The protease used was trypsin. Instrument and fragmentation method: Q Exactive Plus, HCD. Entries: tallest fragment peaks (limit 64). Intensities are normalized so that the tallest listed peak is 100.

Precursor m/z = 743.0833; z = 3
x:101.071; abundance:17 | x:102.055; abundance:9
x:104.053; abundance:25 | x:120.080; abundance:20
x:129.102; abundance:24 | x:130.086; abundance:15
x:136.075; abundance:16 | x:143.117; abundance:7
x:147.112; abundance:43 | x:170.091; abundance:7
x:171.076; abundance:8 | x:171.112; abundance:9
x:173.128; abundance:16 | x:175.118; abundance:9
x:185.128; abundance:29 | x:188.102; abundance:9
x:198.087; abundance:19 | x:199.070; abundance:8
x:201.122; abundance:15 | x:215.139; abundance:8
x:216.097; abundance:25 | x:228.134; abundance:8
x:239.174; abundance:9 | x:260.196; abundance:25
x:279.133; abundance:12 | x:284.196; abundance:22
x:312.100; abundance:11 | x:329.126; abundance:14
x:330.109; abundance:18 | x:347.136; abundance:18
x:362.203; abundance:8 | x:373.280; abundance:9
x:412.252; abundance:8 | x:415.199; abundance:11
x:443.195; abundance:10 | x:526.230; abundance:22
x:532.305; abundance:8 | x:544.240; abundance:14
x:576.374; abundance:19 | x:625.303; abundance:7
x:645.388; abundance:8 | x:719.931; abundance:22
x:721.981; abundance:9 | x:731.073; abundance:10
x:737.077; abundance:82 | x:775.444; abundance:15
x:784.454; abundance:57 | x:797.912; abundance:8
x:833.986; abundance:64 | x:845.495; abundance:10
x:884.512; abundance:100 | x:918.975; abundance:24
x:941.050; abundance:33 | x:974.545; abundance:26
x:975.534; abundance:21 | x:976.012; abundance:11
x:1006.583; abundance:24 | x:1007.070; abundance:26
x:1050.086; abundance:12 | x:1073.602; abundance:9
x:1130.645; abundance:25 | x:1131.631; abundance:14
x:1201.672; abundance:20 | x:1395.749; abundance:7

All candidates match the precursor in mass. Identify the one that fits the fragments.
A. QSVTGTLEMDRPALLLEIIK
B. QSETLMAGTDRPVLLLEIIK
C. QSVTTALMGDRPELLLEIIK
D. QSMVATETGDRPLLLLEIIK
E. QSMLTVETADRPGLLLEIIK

E

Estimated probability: 99%
Fragment ions: 147.112 -> y1 | 260.196 -> y2 | 373.280 -> y3 | 576.374 -> y10++ | 719.931 -> y13++ | 784.454 -> y14++ | 833.986 -> y15++ | 884.512 -> y16++ | 941.050 -> y17++ | 1006.583 -> y18++ | 1050.086 -> y19++ | 216.097 -> b2 | 347.136 -> b3 | 129.102 -> y1-H2O | 130.086 -> y1-NH3 | 775.444 -> y14-H2O++ | 198.087 -> b2-H2O | 199.070 -> b2-NH3 | 329.126 -> b3-H2O | 330.109 -> b3-NH3 | 443.195 -> b4-NH3 | 544.240 -> b5-NH3 | 797.912 -> b15-H2O++ | 918.975 -> b17-H2O++ | 976.012 -> b18-NH3++ | 101.071 -> a1 | 188.102 -> a2 | 737.077 -> prec-H2O+++ | 143.117 -> internal GL-CO | 171.112 -> internal GL | 173.128 -> internal TV-CO | 201.122 -> internal TV | 215.139 -> internal LT | 284.196 -> internal GLL | 102.055 -> immonium E | 104.053 -> immonium M